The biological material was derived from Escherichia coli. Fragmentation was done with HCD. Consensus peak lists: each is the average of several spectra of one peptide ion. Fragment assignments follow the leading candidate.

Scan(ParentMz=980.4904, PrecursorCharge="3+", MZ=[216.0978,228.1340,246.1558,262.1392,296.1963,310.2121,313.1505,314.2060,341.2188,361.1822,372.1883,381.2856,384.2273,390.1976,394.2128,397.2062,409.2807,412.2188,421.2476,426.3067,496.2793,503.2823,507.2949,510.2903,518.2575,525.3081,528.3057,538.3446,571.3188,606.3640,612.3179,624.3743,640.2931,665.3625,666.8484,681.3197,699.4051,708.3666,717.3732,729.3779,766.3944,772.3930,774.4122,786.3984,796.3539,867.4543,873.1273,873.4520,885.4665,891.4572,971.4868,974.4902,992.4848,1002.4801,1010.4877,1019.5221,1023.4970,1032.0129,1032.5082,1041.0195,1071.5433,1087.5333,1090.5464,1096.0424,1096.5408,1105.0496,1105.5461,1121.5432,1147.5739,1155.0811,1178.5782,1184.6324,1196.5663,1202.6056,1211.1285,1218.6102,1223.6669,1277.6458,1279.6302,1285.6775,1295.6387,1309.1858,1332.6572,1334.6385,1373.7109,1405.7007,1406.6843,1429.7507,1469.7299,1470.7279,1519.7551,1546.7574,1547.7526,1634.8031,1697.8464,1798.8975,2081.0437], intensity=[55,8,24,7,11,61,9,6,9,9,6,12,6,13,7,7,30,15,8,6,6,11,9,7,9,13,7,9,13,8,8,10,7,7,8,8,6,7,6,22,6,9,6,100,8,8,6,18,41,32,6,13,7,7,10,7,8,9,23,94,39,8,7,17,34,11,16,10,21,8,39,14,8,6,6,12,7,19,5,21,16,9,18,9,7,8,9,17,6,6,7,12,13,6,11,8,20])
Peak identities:
mz,ion
262.1392,y2
390.1976,y3
503.2823,y4
729.3779,y6
786.3984,y7
885.4665,y8
1071.5433,y9
1184.6324,y10
1285.6775,y11
216.0978,b2
313.1505,b3
412.2188,b4
525.3081,b5
624.3743,b6
372.1883,y3-H2O
867.4543,y8-H2O
1469.7299,y13-NH3
1697.8464,y16-CH4SO
394.2128,b4-H2O
507.2949,b5-H2O
606.3640,b6-H2O
1218.6102,b12-NH3
384.2273,a4
974.4902,p-H2O+++
310.2121,internal PVL
341.2188,internal LVQ
397.2062,internal GPEI
409.2807,internal PVLV
1470.7279,y13-NH3 M+1
Sequence: SQPVLVQPGQT(+43.01)GAM(+15.99)NSTLWVGPEIQDK [very strong, 99%]
Mods: carbamylation on T11 and oxidation on M14
Chemical formula: C127H203N35O43S
Theoretical neutral mass: 2938.4495 Da
Share of listed intensity explained: 41%
Cleavages seen: 14 of 26
Species: Escherichia coli